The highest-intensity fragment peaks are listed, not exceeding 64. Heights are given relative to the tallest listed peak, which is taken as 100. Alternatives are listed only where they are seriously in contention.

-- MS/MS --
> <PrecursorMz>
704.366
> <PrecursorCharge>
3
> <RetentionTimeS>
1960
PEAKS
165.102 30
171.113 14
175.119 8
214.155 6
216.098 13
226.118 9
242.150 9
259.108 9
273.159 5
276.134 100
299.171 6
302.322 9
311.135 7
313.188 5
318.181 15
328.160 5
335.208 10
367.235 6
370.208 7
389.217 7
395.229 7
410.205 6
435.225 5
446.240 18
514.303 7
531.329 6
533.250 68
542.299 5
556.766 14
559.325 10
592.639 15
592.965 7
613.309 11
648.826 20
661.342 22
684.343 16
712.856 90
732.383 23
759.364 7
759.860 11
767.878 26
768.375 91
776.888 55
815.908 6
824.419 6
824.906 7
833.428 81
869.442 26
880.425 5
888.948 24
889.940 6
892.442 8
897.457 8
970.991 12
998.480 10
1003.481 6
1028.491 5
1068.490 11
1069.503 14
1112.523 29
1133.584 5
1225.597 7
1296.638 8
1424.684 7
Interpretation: GIFQIQGAAINEHAKPTC(cam)R 99%
PTMs: carbamidomethylation on C18
Share of listed intensity explained: 79%
Cleavages seen: 15 of 18
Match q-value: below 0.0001
Neutral mass: 2110.076 Da
Ion assignments: y1+ (175.119) | y4+ (533.250) | y5+ (661.342) | y6+ (732.383) | y7+ (869.442) | y7++ (435.225) | y8+ (998.480) | y9+ (1112.523) | y9++ (556.766) | y10+ (1225.597) | y10++ (613.309) | y11+ (1296.638) | y11++ (648.826) | y12++ (684.343) | y13++ (712.856) | y14++ (776.888) | y15++ (833.428) | y16++ (897.457) | y17++ (970.991) | b2+ (171.113) | b3+ (318.181) | b4+ (446.240) | b5+ (559.325) | y14-H2O++ (767.878) | y14-NH3++ (768.375) | y15-H2O++ (824.419) | y15-NH3++ (824.906) | y16-NH3++ (888.948) | b5-NH3+ (542.299) | a5+ (531.329) | int QI-CO (214.155) | int QI (242.150) | int FQ (276.134) | int IQG (299.171) | int GAAI (313.188) | int QGAA (328.160) | int QIQ (370.208) | int IFQ (389.217)

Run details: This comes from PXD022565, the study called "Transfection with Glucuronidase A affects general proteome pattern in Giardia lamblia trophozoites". The sample analysed here came from Giardia duodenalis assemblage B. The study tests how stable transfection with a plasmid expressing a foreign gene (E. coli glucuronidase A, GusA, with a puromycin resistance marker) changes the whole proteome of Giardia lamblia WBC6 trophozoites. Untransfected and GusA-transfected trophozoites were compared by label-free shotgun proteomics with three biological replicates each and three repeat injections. Experimental condition: strain: WBC6; material: trophozoites; genotype: wild type (untransfected); medium: modified TYI-S-33. Proteins were digested with trypsin. Instrument: Q Exactive HF; fragmentation: HCD.